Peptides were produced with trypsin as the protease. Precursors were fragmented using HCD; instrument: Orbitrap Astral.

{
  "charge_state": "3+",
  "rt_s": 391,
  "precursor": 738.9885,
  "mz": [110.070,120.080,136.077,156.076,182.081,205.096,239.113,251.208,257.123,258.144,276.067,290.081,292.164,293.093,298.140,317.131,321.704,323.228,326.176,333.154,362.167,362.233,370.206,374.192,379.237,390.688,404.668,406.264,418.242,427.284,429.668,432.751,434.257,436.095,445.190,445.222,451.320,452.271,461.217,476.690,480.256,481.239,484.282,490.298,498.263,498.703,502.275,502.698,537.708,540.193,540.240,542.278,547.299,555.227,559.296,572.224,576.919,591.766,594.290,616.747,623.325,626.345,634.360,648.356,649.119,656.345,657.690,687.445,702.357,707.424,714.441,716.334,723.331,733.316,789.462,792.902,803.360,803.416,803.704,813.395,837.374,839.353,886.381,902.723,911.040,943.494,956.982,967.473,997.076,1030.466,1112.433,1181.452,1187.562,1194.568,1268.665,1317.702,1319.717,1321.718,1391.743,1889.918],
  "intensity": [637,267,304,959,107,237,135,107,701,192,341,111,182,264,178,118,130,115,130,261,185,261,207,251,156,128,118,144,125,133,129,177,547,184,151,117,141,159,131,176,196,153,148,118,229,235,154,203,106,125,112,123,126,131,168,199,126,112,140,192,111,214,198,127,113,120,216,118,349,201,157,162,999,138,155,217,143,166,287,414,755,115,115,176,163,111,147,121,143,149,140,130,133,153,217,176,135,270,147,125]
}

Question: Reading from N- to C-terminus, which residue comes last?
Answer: H (histidine).

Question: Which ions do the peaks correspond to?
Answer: immonium H = 110.070; immonium F = 120.080; y1 = 156.076; y2-H2O = 239.113; y2 = 257.123; int(QGF) = 333.154; y3 = 370.206; a1 = 406.264; b1 = 434.257; int(C(+57.02)DC(+57.02)) = 436.095; int(QGFQ) = 461.217; y4-H2O = 480.256; y4-NH3 = 481.239; y4 = 498.263; b2 = 594.290; y6 = 702.357; b3 = 723.331; precursor-NH3^3 = 733.316; y7-NH3 = 813.395; b4 = 837.374; y8 = 943.494; b6 = 1112.433

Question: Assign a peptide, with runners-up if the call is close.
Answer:
1. (+304.21)-EC(+57.02)ENC(+57.02)DC(+57.02)LQGFQLTH [99%]